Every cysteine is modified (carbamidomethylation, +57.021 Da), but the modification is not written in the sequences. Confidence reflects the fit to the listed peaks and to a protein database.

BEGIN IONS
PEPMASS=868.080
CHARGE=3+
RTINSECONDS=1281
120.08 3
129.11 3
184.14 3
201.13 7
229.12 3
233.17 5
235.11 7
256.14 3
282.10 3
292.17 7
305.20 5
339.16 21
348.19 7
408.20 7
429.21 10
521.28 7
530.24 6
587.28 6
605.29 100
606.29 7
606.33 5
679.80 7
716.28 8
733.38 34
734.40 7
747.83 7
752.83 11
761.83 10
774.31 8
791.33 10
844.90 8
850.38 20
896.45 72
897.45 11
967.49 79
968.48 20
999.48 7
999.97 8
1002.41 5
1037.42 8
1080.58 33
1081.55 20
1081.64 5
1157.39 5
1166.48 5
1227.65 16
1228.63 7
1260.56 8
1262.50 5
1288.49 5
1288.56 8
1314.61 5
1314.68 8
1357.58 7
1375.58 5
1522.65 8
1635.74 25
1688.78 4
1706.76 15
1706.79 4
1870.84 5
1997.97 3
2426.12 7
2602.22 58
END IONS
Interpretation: AGEALYALGAYFATTTT[+79.9663]PVT[+79.9663]PAKK [less likely, 35%] / AGEALYALGAYFATTT[+79.9663]TPVT[+79.9663]PAKK [less likely, 10%] / AGEALYALGAYFATT[+79.9663]TTPVT[+79.9663]PAKK [less likely, 5%] / anything else [about even, 50%]
These differ only in where the modification sits.
Observed mass: 2601.218 Da
Peak labels (first sequence): 120.08 = imm. F, 339.16 = b(7)^2, 530.24 = y(14)-H3PO4^3, 587.28 = b(6)-H2O, 605.29 = b(6), 752.83 = y(13)-H2O^2 or y(20)-H2O^3, 761.83 = y(13)^2, 844.90 = y(23)^3, 999.97 = y(18)^2, 1080.58 = b(11) or b(20)^2, 1227.65 = b(12), 1357.58 = y(12)-H2O, 1375.58 = y(12), 1522.65 = y(13), 1997.97 = y(18)

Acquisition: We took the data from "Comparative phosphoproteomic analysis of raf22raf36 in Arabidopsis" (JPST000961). organism=Arabidopsis thaliana. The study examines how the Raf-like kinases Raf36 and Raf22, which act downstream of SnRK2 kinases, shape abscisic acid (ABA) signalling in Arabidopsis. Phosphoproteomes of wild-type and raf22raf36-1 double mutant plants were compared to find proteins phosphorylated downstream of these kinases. Enzyme: trypsin. These spectra were measured on TripleTOF 5600. Fragment tolerance: 0.5 m/z.